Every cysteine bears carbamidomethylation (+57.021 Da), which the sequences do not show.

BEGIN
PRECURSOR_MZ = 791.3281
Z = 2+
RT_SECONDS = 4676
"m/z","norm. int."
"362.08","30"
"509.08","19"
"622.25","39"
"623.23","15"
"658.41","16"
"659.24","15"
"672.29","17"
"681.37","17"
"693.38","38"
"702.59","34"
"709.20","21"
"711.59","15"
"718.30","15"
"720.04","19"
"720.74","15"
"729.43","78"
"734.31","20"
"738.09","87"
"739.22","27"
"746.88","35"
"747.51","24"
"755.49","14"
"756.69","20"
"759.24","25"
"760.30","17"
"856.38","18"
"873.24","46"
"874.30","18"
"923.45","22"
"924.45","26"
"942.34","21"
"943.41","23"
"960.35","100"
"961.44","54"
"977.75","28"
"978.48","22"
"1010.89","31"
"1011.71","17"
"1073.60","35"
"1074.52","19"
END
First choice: DMDFLSNTHEGSSAA
Estimated confidence: 99%
Modified residues: none
Elemental formula: C64H96N18O27S
Theoretical neutral mass: 1580.6413 Da
Mass error: +0.2 ppm
From protein: ADP-ribosylation factor GTPase-activating protein glo3 (glo3, Q10367)
Species: Schizosaccharomyces pombe
Observed mass: 1580.642 Da
Residues the ladder does not order: D1-D3, H9-A14
Peak labels: 362.08 b3, 509.08 b4, 622.25 b5, 623.23 b5 13C, 658.41 y7, 681.37 a6, 709.20 b6, 746.88 b14(2+), 759.24 y8, 856.38 y9-17, 873.24 y9, 874.30 y9 13C, 924.45 b8, 942.34 y10-18, 943.41 y10-17, 960.35 y10, 961.44 y10 13C, 1073.60 y11, 1074.52 y11 13C

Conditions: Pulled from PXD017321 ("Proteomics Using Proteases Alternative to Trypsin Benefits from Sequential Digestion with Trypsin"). The sample analysed here came from Schizosaccharomyces pombe OY26. Experimental condition: strain: oy26; material: whole cell lysate; extract: in-gel digest with AspN. Cleaved with Asp-N. Mass spectrometer LTQ Orbitrap Elite, fragmentation CID. Low-resolution MS/MS; allow 0.5 m/z on fragment masses.